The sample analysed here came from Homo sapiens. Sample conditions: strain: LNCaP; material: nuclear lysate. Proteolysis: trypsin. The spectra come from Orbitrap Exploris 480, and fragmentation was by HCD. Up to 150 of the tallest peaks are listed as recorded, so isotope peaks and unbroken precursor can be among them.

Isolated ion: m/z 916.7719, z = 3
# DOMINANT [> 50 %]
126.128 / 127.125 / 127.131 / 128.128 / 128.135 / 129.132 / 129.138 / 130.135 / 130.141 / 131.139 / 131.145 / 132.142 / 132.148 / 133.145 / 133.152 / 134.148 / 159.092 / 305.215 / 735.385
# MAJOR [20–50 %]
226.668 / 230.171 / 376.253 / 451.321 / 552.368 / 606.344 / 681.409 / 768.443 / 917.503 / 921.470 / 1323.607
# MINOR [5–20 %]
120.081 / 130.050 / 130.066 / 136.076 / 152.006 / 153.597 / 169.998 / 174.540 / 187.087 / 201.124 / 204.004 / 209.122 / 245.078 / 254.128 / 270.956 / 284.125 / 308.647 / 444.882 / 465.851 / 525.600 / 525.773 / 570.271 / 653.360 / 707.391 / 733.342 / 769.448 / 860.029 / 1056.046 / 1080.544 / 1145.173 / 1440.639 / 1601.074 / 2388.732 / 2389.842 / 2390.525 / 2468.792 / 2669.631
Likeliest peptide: [+304.2071]-ATEEWGTEDWNEDLSETK[+304.2071], 0.99
Modified residues: a TMTpro tag on the N-terminus and a TMTpro tag on K18 | Molecular formula: C107[13C]14H180N24[15N]4O44 | Monoisotopic mass: 2747.3059 Da | Bonds covered: 9 of 17 | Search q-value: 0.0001 | Protein: Ubiquitin-associated protein 2-like (UBAP2L, Q14157) | Position in protein: 240-257 | Measured neutral mass: 2747.294 Da | Peptide ends: one end was not made by the enzyme | Order not shown by the fragments: T2-E3, G6-D9, W10-L14
Peak annotations: tag reporter = 126.128, tag reporter = 127.125, tag reporter = 127.131, tag reporter = 128.128, tag reporter = 128.135, tag reporter = 129.132, tag reporter = 129.138, tag reporter = 130.135, tag reporter = 130.141, tag reporter = 131.139, tag reporter = 131.145, tag reporter = 132.142, tag reporter = 132.148, tag reporter = 133.145, tag reporter = 133.152, tag reporter = 134.148, Imm-W = 159.092, tag ion = 305.215, b1+ = 376.253, y1+ = 451.321, y2+ = 552.368, b3+ = 606.344, y3+ = 681.409, a4+ = 707.391, b4+ = 735.385, y4+ = 768.443, y4+ 13C = 769.448, b5+ = 921.470, b9+ = 1323.607